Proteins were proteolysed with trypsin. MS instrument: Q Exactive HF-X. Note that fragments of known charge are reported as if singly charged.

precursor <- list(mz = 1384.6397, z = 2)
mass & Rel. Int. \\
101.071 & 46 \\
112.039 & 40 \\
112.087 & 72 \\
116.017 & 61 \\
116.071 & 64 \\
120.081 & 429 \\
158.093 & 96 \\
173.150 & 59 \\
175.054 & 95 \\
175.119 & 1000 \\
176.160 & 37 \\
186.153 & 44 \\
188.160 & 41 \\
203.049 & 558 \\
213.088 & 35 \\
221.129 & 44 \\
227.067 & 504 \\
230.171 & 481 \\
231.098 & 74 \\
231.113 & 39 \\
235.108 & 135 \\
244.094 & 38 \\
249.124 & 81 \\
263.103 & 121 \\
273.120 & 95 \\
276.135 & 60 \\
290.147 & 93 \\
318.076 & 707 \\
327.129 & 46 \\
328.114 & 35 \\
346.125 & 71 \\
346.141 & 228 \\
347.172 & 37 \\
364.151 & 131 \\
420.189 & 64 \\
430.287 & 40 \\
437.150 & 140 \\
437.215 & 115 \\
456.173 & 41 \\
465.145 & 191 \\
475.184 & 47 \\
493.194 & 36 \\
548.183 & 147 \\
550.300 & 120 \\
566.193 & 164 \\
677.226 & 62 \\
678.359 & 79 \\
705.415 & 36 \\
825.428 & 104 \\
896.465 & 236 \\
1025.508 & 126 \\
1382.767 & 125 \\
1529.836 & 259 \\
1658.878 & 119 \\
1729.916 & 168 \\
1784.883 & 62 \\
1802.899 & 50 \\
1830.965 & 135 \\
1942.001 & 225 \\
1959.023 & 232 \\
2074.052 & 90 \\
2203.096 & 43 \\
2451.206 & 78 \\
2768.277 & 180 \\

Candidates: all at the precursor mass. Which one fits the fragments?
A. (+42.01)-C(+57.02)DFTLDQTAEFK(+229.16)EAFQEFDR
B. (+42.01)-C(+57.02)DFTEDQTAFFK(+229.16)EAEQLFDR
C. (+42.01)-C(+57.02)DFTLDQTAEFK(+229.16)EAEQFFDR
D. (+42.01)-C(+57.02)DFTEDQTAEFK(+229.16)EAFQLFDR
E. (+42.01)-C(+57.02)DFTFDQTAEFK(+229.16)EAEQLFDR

Answer: D
Matched ions (b and y): 9 for A, 16 for B, 9 for C, 21 for D and 11 for E.

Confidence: 99%
Assignments: Q immonium = 101.071, R-17 immonium = 112.087, F immonium = 120.081, y1-17 = 158.093, a1 = 175.054, y1 = 175.119, b1 = 203.049, internal-TE-18 = 213.088, internal-FT-28 = 221.129, tag ion = 230.171, internal-TE = 231.098, internal-FT-18 = 231.113, internal-DF-28 = 235.108, internal-DQ = 244.094, internal-FT = 249.124, internal-DF = 263.103, y2-17 = 273.120, internal-FQ = 276.135, y2 = 290.147, b2 = 318.076, internal-TED-18 = 328.114, internal-TED = 346.125, internal-DFT-18 = 346.141, internal-AFQ = 347.172, internal-DFT = 364.151, y3-17 = 420.189, a3 = 437.150, y3 = 437.215, b3 = 465.145, internal-DFTE = 493.194, b4-18 = 548.183, y4 = 550.300, b4 = 566.193, b5-18 = 677.226, y5 = 678.359, internal-AEFK(+229.16) = 705.415, y6 = 825.428, y7 = 896.465, y8 = 1025.508, y9 = 1382.767, y10 = 1529.836, y11 = 1658.878, y12 = 1729.916, y13 = 1830.965, y14-17 = 1942.001, y14 = 1959.023, y15 = 2074.052, y16 = 2203.096, y18 = 2451.206, p = 2768.277